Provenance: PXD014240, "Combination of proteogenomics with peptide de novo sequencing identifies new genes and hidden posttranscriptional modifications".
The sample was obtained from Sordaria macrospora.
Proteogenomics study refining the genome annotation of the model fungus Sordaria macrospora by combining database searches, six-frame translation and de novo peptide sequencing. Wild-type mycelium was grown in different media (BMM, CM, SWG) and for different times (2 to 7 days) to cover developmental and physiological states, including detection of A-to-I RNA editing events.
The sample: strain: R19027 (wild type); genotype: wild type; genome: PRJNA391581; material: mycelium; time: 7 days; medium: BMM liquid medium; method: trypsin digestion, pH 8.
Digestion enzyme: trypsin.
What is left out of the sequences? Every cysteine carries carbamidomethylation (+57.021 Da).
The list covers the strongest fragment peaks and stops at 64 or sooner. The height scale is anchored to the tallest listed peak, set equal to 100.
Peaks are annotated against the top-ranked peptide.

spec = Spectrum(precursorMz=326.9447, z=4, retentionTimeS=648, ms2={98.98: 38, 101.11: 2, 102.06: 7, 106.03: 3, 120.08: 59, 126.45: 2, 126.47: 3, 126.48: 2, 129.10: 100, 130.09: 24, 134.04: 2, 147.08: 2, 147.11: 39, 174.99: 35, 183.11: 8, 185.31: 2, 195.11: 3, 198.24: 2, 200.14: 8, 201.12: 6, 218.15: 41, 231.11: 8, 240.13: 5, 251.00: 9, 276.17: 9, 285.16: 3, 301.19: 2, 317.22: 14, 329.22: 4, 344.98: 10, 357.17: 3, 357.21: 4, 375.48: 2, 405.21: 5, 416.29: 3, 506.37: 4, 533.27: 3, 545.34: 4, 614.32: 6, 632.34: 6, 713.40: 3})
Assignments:
m/z 147.11: y1
m/z 218.15: y2
m/z 317.22: y3
m/z 416.29: y4
m/z 545.34: y5
m/z 276.17: b2
m/z 405.21: b3
m/z 533.27: b5
m/z 632.34: b6
m/z 129.10: y1-H2O
m/z 130.09: y1-NH3
m/z 200.14: y2-H2O
m/z 201.12: y2-NH3
m/z 614.32: b6-H2O
m/z 357.21: int. VKE
m/z 101.11: immonium K
m/z 102.06: immonium E
m/z 120.08: immonium F
Rank 1: FKEAGVKEVVAK
Match confidence: near certain
Modified residues: none
Precursor error: -0.2 ppm
Matched intensity: 69%
Protein match: Isoleucine--tRNA ligase, cytoplasmic (SMACR_07812, A0A8S8ZH26)
Position in protein: 638-649
Precursor neutral mass: 1303.750 Da
Residues whose order the peaks leave open: F1-K2, A4-G5